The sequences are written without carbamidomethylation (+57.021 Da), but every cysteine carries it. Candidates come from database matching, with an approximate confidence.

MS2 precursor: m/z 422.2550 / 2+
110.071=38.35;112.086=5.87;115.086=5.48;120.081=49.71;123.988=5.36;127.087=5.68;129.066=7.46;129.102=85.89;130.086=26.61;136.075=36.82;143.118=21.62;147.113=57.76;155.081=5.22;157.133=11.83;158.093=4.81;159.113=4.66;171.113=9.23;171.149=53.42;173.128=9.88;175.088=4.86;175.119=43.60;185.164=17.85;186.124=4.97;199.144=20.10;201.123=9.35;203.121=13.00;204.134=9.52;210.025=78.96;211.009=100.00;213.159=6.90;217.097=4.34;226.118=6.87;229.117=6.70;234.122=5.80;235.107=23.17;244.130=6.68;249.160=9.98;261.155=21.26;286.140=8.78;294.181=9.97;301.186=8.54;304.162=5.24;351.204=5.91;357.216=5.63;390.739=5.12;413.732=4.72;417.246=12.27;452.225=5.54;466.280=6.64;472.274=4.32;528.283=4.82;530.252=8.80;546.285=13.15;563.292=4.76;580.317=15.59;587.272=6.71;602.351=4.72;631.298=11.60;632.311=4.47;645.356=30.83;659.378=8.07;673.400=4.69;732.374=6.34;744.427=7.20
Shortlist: {"VVVEGVNK": "probable"}
Precursor mass error: +11.0 ppm | Explained intensity: 34% | Neutral mass: 842.495 Da | Residues whose order the peaks leave open: G5-V6
Fragment matches:
y1-H2O: 129.102
y1-NH3: 130.086
y1: 147.113
a2: 171.149
b2: 199.144
y2-NH3: 244.130
y2: 261.155
VEG internal: 286.140
parent-NH3++: 413.732
y4: 417.246
y5-H2O: 528.283
y5: 546.285
y6: 645.356
y7: 744.427

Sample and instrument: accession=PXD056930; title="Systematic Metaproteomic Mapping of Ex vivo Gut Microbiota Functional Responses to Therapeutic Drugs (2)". Sample details: organism: human gut metagenome; material: feces (ex vivo cultured gut microbiota). Proteins were cut into peptides with trypsin. These are HCD spectra acquired on Orbitrap Exploris 480.